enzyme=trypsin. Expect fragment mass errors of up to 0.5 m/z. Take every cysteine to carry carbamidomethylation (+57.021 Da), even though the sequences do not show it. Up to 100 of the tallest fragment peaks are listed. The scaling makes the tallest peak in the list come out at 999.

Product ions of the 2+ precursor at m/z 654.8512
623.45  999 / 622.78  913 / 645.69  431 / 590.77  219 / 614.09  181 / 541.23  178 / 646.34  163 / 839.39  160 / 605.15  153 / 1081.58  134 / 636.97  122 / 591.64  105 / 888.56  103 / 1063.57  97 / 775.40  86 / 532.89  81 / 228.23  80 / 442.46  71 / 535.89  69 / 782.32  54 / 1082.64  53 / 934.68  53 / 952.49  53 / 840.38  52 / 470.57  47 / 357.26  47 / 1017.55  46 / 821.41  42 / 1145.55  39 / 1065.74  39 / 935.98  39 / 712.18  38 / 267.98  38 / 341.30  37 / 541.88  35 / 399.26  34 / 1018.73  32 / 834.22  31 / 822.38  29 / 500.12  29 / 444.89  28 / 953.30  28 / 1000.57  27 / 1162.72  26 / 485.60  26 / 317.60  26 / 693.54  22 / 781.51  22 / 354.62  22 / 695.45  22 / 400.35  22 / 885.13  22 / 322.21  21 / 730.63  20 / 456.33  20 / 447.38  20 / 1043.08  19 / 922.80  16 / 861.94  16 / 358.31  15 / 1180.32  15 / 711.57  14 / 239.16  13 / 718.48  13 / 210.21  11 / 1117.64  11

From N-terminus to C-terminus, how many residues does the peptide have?
Residues: 12.

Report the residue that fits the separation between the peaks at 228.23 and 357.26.
Observed 129.03, residue mass 129.04, matched to glutamate (E).

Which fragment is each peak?
y6 (695.45) | y7 (782.32) | y8 (839.39) | y9 (952.49) | y10 (1081.58) | y10^2 (541.23) | y11^2 (605.15) | b2 (228.23) | b3 (357.26) | b6 (614.09) | b11 (1162.72) | y8-H2O (821.41) | y10-H2O (1063.57) | b2-H2O (210.21) | b11-NH3 (1145.55) | precursor-H2O^2 (645.69) | b3+i (358.31) | y8+i (840.38) | y9+i (953.30) | y10+i (1082.64)

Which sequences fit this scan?
VKEIGSTM(ox)SGRK - confident

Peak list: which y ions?
y6, y7, y8, y9, y10 and y11.

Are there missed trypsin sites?
The enzyme failed to cut after K2 and R11, giving a count of 2.

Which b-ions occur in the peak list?
b2, b3, b6 and b11.

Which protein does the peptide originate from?
Histone deacetylase complex subunit SAP18 (SAP18, O00422), residues 103 to 114.